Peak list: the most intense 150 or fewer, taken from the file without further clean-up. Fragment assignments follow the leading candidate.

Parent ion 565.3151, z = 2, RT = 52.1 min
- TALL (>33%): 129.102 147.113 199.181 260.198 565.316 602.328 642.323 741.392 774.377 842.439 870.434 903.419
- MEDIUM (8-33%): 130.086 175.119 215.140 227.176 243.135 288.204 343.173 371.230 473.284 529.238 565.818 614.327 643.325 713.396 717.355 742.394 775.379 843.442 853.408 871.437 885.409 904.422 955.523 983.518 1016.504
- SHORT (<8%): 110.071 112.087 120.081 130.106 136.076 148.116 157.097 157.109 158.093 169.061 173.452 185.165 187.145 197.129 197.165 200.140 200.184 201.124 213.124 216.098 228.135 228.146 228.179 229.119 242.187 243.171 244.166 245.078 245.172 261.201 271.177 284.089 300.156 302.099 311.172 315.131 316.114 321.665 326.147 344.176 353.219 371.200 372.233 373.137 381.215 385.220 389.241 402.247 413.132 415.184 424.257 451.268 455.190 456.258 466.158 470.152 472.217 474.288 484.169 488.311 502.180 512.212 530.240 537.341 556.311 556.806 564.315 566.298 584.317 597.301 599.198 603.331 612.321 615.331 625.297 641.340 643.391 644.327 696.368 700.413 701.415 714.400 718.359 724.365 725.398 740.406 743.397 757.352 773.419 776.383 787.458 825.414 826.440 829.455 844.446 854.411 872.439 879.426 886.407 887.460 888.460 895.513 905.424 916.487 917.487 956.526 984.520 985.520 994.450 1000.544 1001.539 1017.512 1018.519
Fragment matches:
b(8)	870.434
b(6)	642.323
b(7)	741.392
y(1)	147.113
p^2+	565.316
y(1)-18	129.102
a(8)	842.439
y(2)	260.198
b(8) isotope	871.437
a(7)	713.396
y(1)-17	130.086
b(5)	529.238
a(6)	614.327
b(3)	343.173
b(6) isotope	643.325
y(3)-18	371.230
a(9)	955.523
p^2+ isotope	565.818
b(9)	983.518
a(8) isotope	843.442
b(7) isotope	742.394
b(8)-17	853.408
b(4)	472.217
y(2)-18	242.187
a(7) isotope	714.400
y(3)	389.241
b(8) 2nd isotope	872.439
b(6)-17	625.297
a(6) isotope	615.331
int(DEG-18)	284.089
a(9) isotope	956.526
b(7)-17	724.365
y(4)	488.311
b(9) isotope	984.520
b(5) isotope	530.240
y(2) isotope	261.201
b(7)^2+	371.200
int(DEG)	302.099
p-18^2+	556.311
a(8) 2nd isotope	844.446
b(5)-17	512.212
b(7) 2nd isotope	743.397
b(8)-17 isotope	854.411
b(6)^2+	321.665
y(2)-17	243.171
y(1) isotope	148.116
y(1)-18 isotope	130.106
b(3)-17	326.147
int(EGI)	300.156
y(3)-18 isotope	372.233
int(ADEG)	373.137
b(3) isotope	344.176
b(6) 2nd isotope	644.327
int(ADE)	316.114
b(2)	228.146
imm. R-17	112.087
y(7)	787.458
int(DEGI)	415.184
b(4)-17	455.190
b(9) 2nd isotope	985.520
Putative IDs:
1. RADEGIVELK [99%]
Elemental formula: C48H84N14O17 | Calculated monoisotopic mass: 1128.6139 Da | Error: +1.6 ppm | Share of listed intensity explained: 51% | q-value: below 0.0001 | Measured neutral mass: 1128.616 Da | Order not shown by the fragments: R1-A2
Probable co-eluting peptide: ILEGDEANIR [z=2] - y(1) 175.119, b(2) 227.176, y(2) 288.204, y(3) 402.247, y(4) 473.284, y(5) 602.328, y(6) 717.355, y(7) 774.377, y(8) 903.419, y(9) 1016.504

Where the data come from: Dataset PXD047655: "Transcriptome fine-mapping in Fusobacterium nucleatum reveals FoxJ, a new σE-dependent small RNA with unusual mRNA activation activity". Origin (species): Fusobacterium nucleatum subsp. nucleatum ATCC 23726. Experimental condition: strain: ATCC 23726; material: cells; genome: NZ_CP028109.1. Peptides were produced with trypsin as the protease. Which instrument and fragmentation? Orbitrap Fusion and HCD.